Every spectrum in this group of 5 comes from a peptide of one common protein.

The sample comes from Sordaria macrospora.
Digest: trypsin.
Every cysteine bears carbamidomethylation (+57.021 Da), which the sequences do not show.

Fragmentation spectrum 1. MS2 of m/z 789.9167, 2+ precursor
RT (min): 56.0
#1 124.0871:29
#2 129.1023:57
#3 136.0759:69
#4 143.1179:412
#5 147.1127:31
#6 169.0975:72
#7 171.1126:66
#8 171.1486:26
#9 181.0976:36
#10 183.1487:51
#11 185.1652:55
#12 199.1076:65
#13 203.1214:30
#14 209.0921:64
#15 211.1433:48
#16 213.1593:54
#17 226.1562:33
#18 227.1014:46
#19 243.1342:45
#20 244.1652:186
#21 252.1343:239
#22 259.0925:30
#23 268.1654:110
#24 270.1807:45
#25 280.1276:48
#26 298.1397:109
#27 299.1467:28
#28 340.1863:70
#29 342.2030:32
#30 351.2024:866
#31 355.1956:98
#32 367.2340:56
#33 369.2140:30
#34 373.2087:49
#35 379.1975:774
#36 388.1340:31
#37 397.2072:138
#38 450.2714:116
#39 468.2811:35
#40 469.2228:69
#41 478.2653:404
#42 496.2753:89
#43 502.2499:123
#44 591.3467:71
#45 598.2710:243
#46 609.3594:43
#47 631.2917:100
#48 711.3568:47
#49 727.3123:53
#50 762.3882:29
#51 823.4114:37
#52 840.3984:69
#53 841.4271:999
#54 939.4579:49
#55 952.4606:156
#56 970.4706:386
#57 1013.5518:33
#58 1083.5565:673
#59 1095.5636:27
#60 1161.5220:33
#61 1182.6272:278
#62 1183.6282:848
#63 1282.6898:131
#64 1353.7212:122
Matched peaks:
m/z 147.1127: y1 +K
m/z 244.1652: y2 +P
m/z 373.2087: y3 +E
m/z 502.2499: y4 +E
m/z 631.2917: y5 +E
m/z 841.4271: y7 +PI
m/z 970.4706: y8 +E
m/z 1083.5565: y9 +L
m/z 1182.6272: y10 +V
m/z 227.1014: b2 +EP
m/z 298.1397: b3 +A
m/z 397.2072: b4 +V
m/z 496.2753: b5 +V
m/z 609.3594: b6 +L
m/z 129.1023: y1-H2O
m/z 226.1562: y2-H2O
m/z 355.1956: y3-H2O
m/z 823.4114: y7-H2O
m/z 952.4606: y8-H2O
m/z 209.0921: b2-H2O
m/z 280.1276: b3-H2O
m/z 379.1975: b4-H2O
m/z 478.2653: b5-H2O
m/z 591.3467: b6-H2O
m/z 199.1076: a2
m/z 369.2140: a4
m/z 468.2811: a5
m/z 143.1179: int AV-CO
m/z 169.0975: int PA
m/z 171.1126: int AV
m/z 183.1487: int PI-CO
m/z 185.1652: int VL-CO
m/z 211.1433: int PI
m/z 213.1593: int VL
m/z 243.1342: int LE
m/z 259.0925: int EE
m/z 268.1654: int PAV
m/z 270.1807: int AVV
m/z 340.1863: int LEP
m/z 342.2030: int VLE
m/z 367.2340: int PAVV
m/z 388.1340: int EEE
m/z 598.2710: int PIEEE
ID: EPAVVLEPIEEEPK (confidence 0.99)

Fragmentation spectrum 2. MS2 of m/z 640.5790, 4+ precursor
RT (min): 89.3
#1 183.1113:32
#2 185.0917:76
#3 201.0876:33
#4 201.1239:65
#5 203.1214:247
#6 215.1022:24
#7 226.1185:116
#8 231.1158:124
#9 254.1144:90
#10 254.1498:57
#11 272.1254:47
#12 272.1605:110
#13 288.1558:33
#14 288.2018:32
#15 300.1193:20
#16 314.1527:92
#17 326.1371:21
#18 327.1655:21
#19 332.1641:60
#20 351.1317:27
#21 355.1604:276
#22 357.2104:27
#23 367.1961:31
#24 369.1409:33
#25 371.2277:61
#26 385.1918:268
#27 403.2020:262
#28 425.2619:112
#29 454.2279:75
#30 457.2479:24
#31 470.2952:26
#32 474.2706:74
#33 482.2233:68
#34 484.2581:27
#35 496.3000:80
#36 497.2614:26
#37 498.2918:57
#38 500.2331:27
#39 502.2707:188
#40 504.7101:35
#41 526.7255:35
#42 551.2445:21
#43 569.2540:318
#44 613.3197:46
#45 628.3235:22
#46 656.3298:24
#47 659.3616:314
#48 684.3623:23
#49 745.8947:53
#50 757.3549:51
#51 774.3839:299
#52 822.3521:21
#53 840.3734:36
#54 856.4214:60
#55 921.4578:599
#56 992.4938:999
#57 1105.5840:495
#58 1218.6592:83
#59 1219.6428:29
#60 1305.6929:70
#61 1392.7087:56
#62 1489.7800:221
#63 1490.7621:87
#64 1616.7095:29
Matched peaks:
m/z 288.2018: y2 +LR
m/z 425.2619: y3 +H
m/z 496.3000: y4 +A
m/z 659.3616: y5 +Y
m/z 774.3839: y6 +D
m/z 921.4578: y7 +F
m/z 992.4938: y8 +A
m/z 1105.5840: y9 +L
m/z 1218.6592: y10 +L
m/z 1305.6929: y11 +S
m/z 1392.7087: y12 +S
m/z 1489.7800: y13 +P
m/z 497.2614: y13³⁺
m/z 231.1158: b2 +MV
m/z 332.1641: b3 +T
m/z 403.2020: b4 +A
m/z 502.2707: b5 +V
m/z 856.4214: b9
m/z 757.3549: y6-NH3
m/z 314.1527: b3-H2O
m/z 385.1918: b4-H2O
m/z 484.2581: b5-H2O
m/z 203.1214: a2
m/z 474.2706: a5
m/z 183.1113: int VT-H2O
m/z 185.0917: int PS
m/z 201.0876: int AE
m/z 201.1239: int VT
m/z 215.1022: int VD
m/z 226.1185: int PGA
m/z 254.1144: int PSS-H2O
m/z 254.1498: int VPG
m/z 272.1254: int PSS
m/z 272.1605: int VTA
m/z 288.1558: int SSL
m/z 300.1193: int DPS
m/z 355.1604: int PGAE
m/z 371.2277: int VTAV
m/z 454.2279: int PGAEV
m/z 498.2918: int PSSLL
m/z 569.2540: int PGAEVD
ID: MVTAVPGAEVDPSSLLAFDYAHLR (confidence 0.99)

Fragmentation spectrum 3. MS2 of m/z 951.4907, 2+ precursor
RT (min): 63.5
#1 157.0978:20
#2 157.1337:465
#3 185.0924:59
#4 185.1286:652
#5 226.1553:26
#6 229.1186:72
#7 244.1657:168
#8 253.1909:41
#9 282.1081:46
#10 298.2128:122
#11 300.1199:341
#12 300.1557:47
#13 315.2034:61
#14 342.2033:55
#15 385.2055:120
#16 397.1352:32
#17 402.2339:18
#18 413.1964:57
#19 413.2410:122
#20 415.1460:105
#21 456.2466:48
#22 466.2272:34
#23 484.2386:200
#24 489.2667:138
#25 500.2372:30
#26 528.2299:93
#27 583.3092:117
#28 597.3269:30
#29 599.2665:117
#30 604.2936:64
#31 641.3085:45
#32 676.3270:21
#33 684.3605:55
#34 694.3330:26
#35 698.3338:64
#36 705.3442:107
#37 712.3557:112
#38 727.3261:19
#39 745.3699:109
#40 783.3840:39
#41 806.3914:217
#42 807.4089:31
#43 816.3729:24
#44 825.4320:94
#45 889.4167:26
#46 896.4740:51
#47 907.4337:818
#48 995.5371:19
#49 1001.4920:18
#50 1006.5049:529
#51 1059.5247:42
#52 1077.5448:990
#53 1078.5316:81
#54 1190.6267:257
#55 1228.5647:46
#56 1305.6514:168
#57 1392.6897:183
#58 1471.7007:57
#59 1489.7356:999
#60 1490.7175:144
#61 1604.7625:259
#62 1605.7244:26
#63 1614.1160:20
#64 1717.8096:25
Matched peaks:
m/z 244.1657: y2 +PK
m/z 315.2034: y3 +A
m/z 402.2339: y4 +S
m/z 489.2667: y5 +S
m/z 604.2936: y6 +D
m/z 705.3442: y7 +T
m/z 806.3914: y8 +T
m/z 907.4337: y9 +T
m/z 1006.5049: y10 +V
m/z 1077.5448: y11 +A
m/z 1190.6267: y12 +I
m/z 1305.6514: y13 +D
m/z 1392.6897: y14 +S
m/z 1489.7356: y15 +P
m/z 745.3699: y15²⁺
m/z 1604.7625: y16 +D
m/z 185.1286: b2 +AL
m/z 298.2128: b3 +L
m/z 413.2410: b4 +D
m/z 597.3269: b6 +PS
m/z 712.3557: b7 +D
m/z 825.4320: b8 +I
m/z 896.4740: b9 +A
m/z 995.5371: b10 +V
m/z 226.1553: y2-H2O
m/z 385.2055: y4-NH3
m/z 889.4167: y9-H2O
m/z 1059.5247: y11-H2O
m/z 694.3330: b7-H2O
m/z 157.1337: a2
m/z 684.3605: a7
m/z 157.0978: int PS-CO
m/z 185.0924: int PS
m/z 229.1186: int LD
m/z 282.1081: int DPS-H2O
m/z 300.1199: int DPS
m/z 300.1557: int DIA
m/z 342.2033: int LLD
m/z 415.1460: int DPSD
m/z 484.2386: int PSDIA
m/z 583.3092: int PSDIAV
ID: ALLDPSDIAVTTTDSSAPK (confidence 0.99)

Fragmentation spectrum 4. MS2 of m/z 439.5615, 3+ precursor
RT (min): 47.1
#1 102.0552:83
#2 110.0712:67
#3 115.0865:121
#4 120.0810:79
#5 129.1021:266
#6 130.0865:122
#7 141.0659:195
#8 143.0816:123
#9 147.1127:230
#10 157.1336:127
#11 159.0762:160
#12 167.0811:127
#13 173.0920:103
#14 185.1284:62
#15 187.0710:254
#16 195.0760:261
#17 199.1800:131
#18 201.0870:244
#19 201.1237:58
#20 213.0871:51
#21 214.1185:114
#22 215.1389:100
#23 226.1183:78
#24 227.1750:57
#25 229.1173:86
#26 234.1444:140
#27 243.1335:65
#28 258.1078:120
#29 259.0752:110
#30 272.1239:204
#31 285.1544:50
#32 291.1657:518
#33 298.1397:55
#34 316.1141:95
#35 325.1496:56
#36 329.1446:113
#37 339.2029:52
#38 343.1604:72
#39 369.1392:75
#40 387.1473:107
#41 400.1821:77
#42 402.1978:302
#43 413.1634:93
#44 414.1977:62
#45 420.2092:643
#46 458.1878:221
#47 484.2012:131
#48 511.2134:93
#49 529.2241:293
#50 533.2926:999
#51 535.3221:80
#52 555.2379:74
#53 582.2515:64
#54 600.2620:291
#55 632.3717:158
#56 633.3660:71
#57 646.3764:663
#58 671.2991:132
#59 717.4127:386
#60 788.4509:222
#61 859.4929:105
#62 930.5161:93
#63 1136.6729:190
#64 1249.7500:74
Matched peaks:
m/z 147.1127: y1 +K
m/z 234.1444: y2 +S
m/z 291.1657: y3 +G
m/z 420.2092: y4 +E
m/z 533.2926: y5 +I
m/z 646.3764: y6 +L
m/z 717.4127: y7 +A
m/z 788.4509: y8 +A
m/z 859.4929: y9 +A
m/z 930.5161: y10 +A
m/z 187.0710: b2 +AD
m/z 258.1078: b3 +A
m/z 387.1473: b4 +E
m/z 458.1878: b5 +A
m/z 529.2241: b6 +A
m/z 600.2620: b7 +A
m/z 671.2991: b8 +A
m/z 129.1021: y1-H2O
m/z 130.0865: y1-NH3
m/z 402.1978: y4-H2O
m/z 369.1392: b4-H2O
m/z 511.2134: b6-H2O
m/z 582.2515: b7-H2O
m/z 159.0762: a2
m/z 115.0865: int AA-CO
m/z 143.0816: int AA
m/z 157.1336: int AL-CO
m/z 173.0920: int AE-CO
m/z 185.1284: int AL
m/z 199.1800: int LI-CO
m/z 201.0870: int AE
m/z 214.1185: int AAA
m/z 215.1389: int IE-CO
m/z 227.1750: int LI
m/z 243.1335: int IE
m/z 272.1239: int AEA
m/z 285.1544: int AAAA
m/z 316.1141: int DAE
m/z 343.1604: int AEAA
m/z 102.0552: imm(E)
ID: ADAEAAAALIEGSK (confidence 0.99)

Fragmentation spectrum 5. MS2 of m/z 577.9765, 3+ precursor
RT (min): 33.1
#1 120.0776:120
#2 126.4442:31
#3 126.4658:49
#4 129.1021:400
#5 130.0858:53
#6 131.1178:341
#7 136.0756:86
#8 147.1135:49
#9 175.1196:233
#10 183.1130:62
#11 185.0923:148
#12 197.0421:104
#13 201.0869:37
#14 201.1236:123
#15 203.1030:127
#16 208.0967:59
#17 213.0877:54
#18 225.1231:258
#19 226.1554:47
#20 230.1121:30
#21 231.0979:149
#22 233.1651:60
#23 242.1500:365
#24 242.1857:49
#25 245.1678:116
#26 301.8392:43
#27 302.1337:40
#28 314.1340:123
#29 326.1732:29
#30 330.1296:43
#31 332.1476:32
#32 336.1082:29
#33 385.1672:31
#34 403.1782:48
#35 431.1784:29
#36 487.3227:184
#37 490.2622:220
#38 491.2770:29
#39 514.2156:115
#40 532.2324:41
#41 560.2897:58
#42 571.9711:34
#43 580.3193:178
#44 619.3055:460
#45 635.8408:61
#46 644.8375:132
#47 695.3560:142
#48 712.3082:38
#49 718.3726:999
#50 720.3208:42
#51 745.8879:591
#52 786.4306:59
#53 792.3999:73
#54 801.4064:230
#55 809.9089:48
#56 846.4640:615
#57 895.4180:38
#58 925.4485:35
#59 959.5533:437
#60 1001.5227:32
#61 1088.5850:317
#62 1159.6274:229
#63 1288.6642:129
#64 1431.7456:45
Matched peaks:
m/z 175.1196: y1 +R
m/z 490.2622: y4 +SVE
m/z 619.3055: y5 +E
m/z 718.3726: y6 +V
m/z 846.4640: y7 +K
m/z 959.5533: y8 +L
m/z 1088.5850: y9 +E
m/z 1159.6274: y10 +A
m/z 580.3193: y10²⁺
m/z 1288.6642: y11 +E
m/z 644.8375: y11²⁺
m/z 695.3560: y12²⁺ +T
m/z 745.8879: y13²⁺ +T
m/z 809.9089: y14²⁺ +Q
m/z 242.1500: b2 +IQ
m/z 635.8408: y11-H2O²⁺
m/z 801.4064: y14-NH3²⁺
m/z 225.1231: b2-NH3
m/z 326.1732: b3-NH3
m/z 571.9711: p-H2O³⁺
m/z 185.0923: int TT-H2O
m/z 201.0869: int EA
m/z 203.1030: int TT
m/z 213.0877: int TE-H2O
m/z 230.1121: int QT
m/z 231.0979: int TE
m/z 242.1857: int LK
m/z 302.1337: int TEA
m/z 314.1340: int TTE-H2O
m/z 330.1296: int EAE
m/z 332.1476: int TTE
m/z 431.1784: int TEAE
ID: IQTTEAELKVESVER (confidence 0.99)

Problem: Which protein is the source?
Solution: HTH APSES-type domain-containing protein (SMACR_04680, A0A8S8ZTE3).

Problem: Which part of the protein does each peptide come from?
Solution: MVTAVPGAEVDPSSLLAFDYAHLR (41-64), ALLDPSDIAVTTTDSSAPK (156-174), IQTTEAELKVESVER (288-302), EPAVVLEPIEEEPK (303-316), ADAEAAAALIEGSK (373-386).

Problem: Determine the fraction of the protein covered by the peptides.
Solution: The peptides include 86 of the 485 residues of the protein (18%).